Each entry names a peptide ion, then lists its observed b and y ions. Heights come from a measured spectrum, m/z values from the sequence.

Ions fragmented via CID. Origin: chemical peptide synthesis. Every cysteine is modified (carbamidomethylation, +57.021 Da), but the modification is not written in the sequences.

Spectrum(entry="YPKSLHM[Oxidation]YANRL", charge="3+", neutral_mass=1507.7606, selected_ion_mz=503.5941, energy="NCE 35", data=[(261.12, 11, "b2"), (363.70, 29, "b6²⁺"), (389.22, 8, "b3"), (392.19, 32, "y6²⁺"), (402.25, 11, "y3"), (437.22, 42, "b7²⁺"), (460.72, 29, "y7²⁺"), (473.28, 34, "y4"), (476.25, 32, "b4"), (517.27, 8, "y8²⁺"), (518.75, 8, "b8²⁺"), (554.27, 8, "b9²⁺"), (560.78, 37, "y9²⁺"), (589.33, 8, "b5"), (611.29, 5, "b10²⁺"), (624.83, 82, "y10²⁺"), (636.35, 39, "y5"), (673.36, 100, "y11²⁺"), (689.34, 26, "b11²⁺"), (726.39, 21, "b6"), (783.38, 16, "y6")])

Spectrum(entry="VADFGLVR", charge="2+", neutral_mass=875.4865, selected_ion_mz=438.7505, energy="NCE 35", data=[(171.11, 24, "b2"), (175.12, 5, "y1"), (274.19, 7, "y2"), (286.14, 18, "b3"), (353.70, 3, "y6²⁺"), (387.27, 6, "y3"), (389.22, 2, "y7²⁺"), (444.29, 26, "y4"), (490.23, 3, "b5"), (591.36, 25, "y5"), (603.31, 5, "b6"), (702.38, 4, "b7"), (706.39, 100, "y6"), (777.43, 16, "y7")])

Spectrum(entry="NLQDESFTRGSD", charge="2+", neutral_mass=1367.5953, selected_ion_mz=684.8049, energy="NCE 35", data=[(221.08, 3, "y2"), (228.13, 10, "b2"), (278.10, 10, "y3"), (341.66, 6, "y6²⁺"), (356.19, 27, "b3"), (385.18, 2, "y7²⁺"), (434.20, 26, "y4"), (449.70, 7, "y8²⁺"), (471.22, 15, "b4"), (507.21, 3, "y9²⁺"), (535.25, 43, "y5"), (546.26, 15, "b9²⁺"), (571.24, 69, "y10²⁺"), (574.77, 10, "b10²⁺"), (600.26, 29, "b5"), (618.29, 100, "b11²⁺"), (627.78, 17, "y11²⁺"), (687.29, 1, "b6"), (769.35, 58, "y7"), (834.36, 14, "b7"), (898.39, 31, "y8"), (935.41, 9, "b8"), (1013.42, 73, "y9"), (1091.51, 48, "b9"), (1141.48, 50, "y10"), (1148.53, 12, "b10")])

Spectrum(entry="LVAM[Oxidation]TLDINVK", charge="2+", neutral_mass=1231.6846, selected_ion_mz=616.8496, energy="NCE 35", data=[(213.16, 16, "b2"), (246.18, 4, "y2"), (284.20, 12, "b3"), (294.67, 1, "y5²⁺"), (360.22, 22, "y3"), (401.74, 3, "y7²⁺"), (431.23, 12, "b4"), (473.31, 22, "y4"), (475.25, 8, "y8²⁺"), (510.77, 100, "y9²⁺"), (532.28, 18, "b5"), (560.31, 34, "y10²⁺"), (588.34, 58, "y5"), (645.36, 9, "b6"), (701.42, 27, "y6"), (760.39, 15, "b7"), (802.47, 53, "y7"), (873.48, 12, "b8"), (949.50, 21, "y8"), (987.52, 9, "b9"), (1020.54, 84, "y9"), (1086.59, 13, "b10"), (1119.61, 1, "y10")])

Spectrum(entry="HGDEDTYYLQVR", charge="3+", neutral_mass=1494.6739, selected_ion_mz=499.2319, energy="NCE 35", data=[(175.12, 6, "y1"), (195.09, 1, "b2"), (201.63, 3, "y3²⁺"), (258.17, 15, "y4²⁺"), (274.19, 23, "y2"), (277.60, 4, "b5²⁺"), (310.11, 2, "b3"), (328.12, 6, "b6²⁺"), (339.70, 48, "y5²⁺"), (402.25, 73, "y3"), (409.65, 31, "b7²⁺"), (421.23, 29, "y6²⁺"), (439.16, 2, "b4"), (471.76, 9, "y7²⁺"), (491.18, 68, "b8²⁺"), (515.33, 92, "y4"), (547.72, 55, "b9²⁺"), (554.18, 9, "b5"), (611.75, 13, "b10²⁺"), (655.23, 65, "b6"), (661.29, 21, "b11²⁺"), (678.39, 100, "y5"), (679.81, 38, "y11²⁺"), (818.30, 70, "b7"), (841.46, 6, "y6"), (981.36, 23, "b8"), (1094.44, 2, "b9")])

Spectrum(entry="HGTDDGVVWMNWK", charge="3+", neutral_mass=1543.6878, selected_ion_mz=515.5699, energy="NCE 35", data=[(333.19, 5, "y2"), (341.64, 19, "b7²⁺"), (382.68, 55, "y5²⁺"), (391.18, 68, "b8²⁺"), (432.22, 70, "y6²⁺"), (447.24, 15, "y3"), (481.75, 2, "y7²⁺"), (484.22, 32, "b9²⁺"), (510.26, 5, "y8²⁺"), (549.74, 14, "b10²⁺"), (578.28, 33, "y4"), (583.21, 25, "b6"), (606.76, 4, "b11²⁺"), (682.28, 100, "b7"), (699.80, 11, "b12²⁺"), (704.32, 3, "y12²⁺"), (764.35, 75, "y5"), (781.35, 38, "b8"), (863.42, 22, "y6"), (967.43, 3, "b9")])